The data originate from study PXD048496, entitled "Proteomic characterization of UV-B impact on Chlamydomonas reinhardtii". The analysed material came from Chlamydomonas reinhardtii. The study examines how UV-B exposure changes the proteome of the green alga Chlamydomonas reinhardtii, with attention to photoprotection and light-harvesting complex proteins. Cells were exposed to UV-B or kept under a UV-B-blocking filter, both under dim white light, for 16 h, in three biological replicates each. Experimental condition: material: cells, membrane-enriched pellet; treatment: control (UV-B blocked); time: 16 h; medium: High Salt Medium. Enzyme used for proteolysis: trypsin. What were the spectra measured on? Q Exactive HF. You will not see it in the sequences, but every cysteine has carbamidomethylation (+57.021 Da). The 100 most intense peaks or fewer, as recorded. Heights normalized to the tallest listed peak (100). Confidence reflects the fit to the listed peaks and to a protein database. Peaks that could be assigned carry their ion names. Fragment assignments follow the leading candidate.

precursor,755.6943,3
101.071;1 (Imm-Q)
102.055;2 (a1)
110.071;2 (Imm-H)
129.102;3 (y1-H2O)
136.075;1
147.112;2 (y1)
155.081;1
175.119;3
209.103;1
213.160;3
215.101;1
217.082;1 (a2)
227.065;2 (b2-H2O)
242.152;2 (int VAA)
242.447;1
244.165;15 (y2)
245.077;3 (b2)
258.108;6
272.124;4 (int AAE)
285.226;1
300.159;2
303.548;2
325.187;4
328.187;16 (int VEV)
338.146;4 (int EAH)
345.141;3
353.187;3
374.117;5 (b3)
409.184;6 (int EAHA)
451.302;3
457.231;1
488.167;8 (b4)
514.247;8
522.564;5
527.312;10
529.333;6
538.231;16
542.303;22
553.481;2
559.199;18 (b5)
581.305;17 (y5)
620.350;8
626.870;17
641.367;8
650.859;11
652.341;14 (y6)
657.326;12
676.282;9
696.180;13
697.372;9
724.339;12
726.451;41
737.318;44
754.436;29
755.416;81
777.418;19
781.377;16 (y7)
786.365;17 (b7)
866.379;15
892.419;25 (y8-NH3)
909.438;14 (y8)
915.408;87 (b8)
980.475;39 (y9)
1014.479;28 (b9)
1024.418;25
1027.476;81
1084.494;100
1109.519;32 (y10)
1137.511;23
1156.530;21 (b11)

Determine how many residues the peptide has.
A total of 21 residues.

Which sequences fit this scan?
#1 [+42.0106]-SDENAKVEVAAEAQEAHAEPK 0.99